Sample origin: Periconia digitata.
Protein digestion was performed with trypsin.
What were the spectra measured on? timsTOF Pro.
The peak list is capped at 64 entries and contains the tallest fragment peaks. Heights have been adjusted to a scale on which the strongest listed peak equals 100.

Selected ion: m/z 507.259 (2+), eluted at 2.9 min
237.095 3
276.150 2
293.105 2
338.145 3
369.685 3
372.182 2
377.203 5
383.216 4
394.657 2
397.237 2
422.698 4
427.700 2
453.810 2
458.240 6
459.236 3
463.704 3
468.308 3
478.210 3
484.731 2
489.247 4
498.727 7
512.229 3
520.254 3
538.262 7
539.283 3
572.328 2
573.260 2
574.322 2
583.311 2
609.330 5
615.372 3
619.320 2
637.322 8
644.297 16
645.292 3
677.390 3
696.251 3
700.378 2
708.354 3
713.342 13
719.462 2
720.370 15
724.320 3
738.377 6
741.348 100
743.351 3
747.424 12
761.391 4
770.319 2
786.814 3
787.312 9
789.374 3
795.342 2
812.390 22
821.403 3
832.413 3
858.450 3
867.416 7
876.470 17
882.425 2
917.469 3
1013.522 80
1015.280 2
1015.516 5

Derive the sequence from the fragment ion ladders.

Precursor record: m/z 507.259 | charge 2+ | neutral mass 1012.503 Da.

y series from the C-terminal end, starting value H2O + H+ (19.018):
y 377.203: +358.185 = an open gap
y 747.424: +370.221 = an open gap
y 876.470: +129.046 = E
What remains between the final y ion and the whole peptide (MH+)? 137.04 = H

b series from the N-terminal end, starting value H+ (1.007):
b 338.145: +337.138 = an open gap
b 538.262: +200.117 = a gap that could be L/I + S, or T + V
b 738.377: +200.115 = a gap that could be L/I + S, or T + V
b 867.416: +129.039 = E
Last b ion to MH+ minus water: 128.08 = K

Given the precursor mass, the b ion at 338.145 and the y ion at 747.424 break bonds that are 71.05 apart: A
Given the precursor mass, the b ion at 538.262 and the y ion at 377.203 break bonds that are 99.05 apart: V
Given the precursor mass, the b ion at 738.377 and the y ion at 377.203 break bonds that are 101.06 apart: T

What the steps support is HEA[200.117 Da]VTEK; they leave the rest open.

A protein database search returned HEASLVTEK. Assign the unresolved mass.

- SL: calculated 200.116, observed 200.117
The peptide's calculated mass is 1012.519 Da.

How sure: very high
Peak assignments:
mz,ion
338.145,b3
377.203,y3
520.254,b5-H2O
538.262,b5
572.328,y5-NH3
619.320,b6-H2O
720.370,b7-H2O
738.377,b7
747.424,y7
858.450,y8-H2O
867.416,b8
876.470,y8
1013.522,precursor